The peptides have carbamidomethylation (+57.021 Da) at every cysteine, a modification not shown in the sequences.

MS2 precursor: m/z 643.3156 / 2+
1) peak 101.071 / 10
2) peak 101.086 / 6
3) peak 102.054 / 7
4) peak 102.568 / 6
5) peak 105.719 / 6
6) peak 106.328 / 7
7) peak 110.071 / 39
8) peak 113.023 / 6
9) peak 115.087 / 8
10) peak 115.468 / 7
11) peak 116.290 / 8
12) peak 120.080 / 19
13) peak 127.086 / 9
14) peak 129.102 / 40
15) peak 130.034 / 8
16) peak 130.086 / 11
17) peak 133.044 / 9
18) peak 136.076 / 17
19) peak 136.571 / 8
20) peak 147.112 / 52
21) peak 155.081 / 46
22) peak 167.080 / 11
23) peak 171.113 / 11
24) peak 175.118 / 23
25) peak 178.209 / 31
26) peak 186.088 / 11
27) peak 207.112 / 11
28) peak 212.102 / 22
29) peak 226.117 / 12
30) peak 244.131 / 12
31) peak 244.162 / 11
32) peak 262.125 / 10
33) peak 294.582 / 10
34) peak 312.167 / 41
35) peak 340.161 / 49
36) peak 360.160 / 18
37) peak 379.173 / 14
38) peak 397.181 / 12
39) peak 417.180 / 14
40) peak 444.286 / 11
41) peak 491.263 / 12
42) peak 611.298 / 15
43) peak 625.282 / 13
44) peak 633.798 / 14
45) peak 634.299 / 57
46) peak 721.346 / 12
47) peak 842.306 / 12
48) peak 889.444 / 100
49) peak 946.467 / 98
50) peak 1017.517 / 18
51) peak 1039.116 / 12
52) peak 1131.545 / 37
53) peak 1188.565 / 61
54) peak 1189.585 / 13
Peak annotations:
147.112,y1
491.263,y4
721.346,y6
889.444,y8
946.467,y9
1131.545,y12
1188.565,y13
155.081,b2
212.102,b3
340.161,b5
397.181,b6
129.102,y1-H2O
130.086,y1-NH3
379.173,b6-H2O
127.086,a2
312.167,a5
186.088,internal-GGA
226.117,internal-AGP
102.054,Imm-E
133.044,Imm-C(cam)
1189.585,y13 isotope
Top candidate: PGGGAGPATEACLK, probability 0.99
Modified residues: only the fixed ones | Mass error: +2.7 ppm | Matched intensity: 59% | Bonds covered: 8 of 13 | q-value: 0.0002 | Precursor neutral mass: 1284.617 Da | Order not shown by the fragments: G4-A5, P7-A8, T9-E10, A11-L13

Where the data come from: These are HCD spectra acquired on Orbitrap Fusion ETD. Source: synthetic peptides.